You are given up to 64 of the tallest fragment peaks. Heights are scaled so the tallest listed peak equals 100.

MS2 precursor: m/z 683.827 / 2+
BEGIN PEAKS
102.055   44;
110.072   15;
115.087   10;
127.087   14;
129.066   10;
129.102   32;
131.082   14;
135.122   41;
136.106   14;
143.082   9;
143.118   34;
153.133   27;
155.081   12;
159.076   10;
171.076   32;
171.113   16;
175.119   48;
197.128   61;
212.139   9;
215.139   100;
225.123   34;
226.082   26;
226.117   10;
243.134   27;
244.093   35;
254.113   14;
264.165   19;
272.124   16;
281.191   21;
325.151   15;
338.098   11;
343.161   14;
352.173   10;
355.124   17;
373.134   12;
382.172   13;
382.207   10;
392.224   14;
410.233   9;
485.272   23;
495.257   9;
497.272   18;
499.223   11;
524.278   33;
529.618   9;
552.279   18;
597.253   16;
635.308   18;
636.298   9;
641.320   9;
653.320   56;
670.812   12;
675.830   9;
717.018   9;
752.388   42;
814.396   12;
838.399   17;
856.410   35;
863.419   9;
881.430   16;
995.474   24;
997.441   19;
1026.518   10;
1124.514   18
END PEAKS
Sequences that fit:
1. ELENEVENEQK[Label:13C(6)] | 0.99
Mods: a heavy SILAC label on K11; Monoisotopic mass: 1365.6355 Da; Matched intensity: 53%; Cleavages seen: 9 of 10; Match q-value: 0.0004; Neutral mass: 1365.639 Da
Peaks accounted for: a1 (102.055); y1-H2O (135.122); y1-NH3 (136.106); y1 (153.133); a2 (215.139); b2-H2O (225.123); EN-H2O internal (226.082); b2 (243.134); EN internal (244.093); y2-NH3 (264.165); y2 (281.191); NEV-H2O internal (325.151); NEV internal (343.161); ENE-H2O internal (355.124); ENE internal (373.134); y3-H2O (392.224); y3 (410.233); y4 (524.278); b5-H2O (597.253); y5-H2O (635.308); y5-NH3 (636.298); y5 (653.320); y6 (752.388); y7-H2O (863.419); y7 (881.430); y8 (995.474); y9 (1124.514)

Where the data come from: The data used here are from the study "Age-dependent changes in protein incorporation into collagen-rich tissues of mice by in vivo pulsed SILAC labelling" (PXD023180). Source species: Mus musculus. Experimental condition: treatment: pulsed SILAC heavy lysine diet. The enzyme used for digestion was trypsin. For these spectra the fragmentation method was HCD.